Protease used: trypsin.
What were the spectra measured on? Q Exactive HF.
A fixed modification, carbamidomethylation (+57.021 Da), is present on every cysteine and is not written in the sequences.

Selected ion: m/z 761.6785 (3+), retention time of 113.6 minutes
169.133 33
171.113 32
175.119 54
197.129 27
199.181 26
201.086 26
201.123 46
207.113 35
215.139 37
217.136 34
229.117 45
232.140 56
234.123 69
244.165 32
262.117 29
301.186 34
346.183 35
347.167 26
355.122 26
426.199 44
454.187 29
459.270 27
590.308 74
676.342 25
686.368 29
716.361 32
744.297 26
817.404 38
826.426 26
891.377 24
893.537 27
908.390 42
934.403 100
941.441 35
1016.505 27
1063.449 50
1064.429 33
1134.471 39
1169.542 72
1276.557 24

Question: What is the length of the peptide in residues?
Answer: The peptide has 22 residues.

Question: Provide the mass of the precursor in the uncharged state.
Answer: 2282.014 Da = 3 × (m/z − 1.00728).

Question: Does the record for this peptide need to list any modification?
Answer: Modifications to report: none.

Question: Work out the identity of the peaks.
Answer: 169.133 PV-28 internal | 171.113 VA internal | 175.119 y1 | 197.129 PV internal | 201.086 AE internal | 232.140 y2 | 234.123 a2 | 262.117 b2 | 346.183 y3 | 459.270 y4 | 590.308 y5 | 744.297 b7-17 | 891.377 b8-17 | 908.390 b8 | 934.403 y9 | 1063.449 y10 | 1134.471 y11 | 1276.557 y13

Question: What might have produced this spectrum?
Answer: NFDGPVMFVAAAEGDGDMINGR (confidence 99%)

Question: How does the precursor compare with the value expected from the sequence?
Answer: The expected m/z is 761.6771, making the error +1.8 ppm.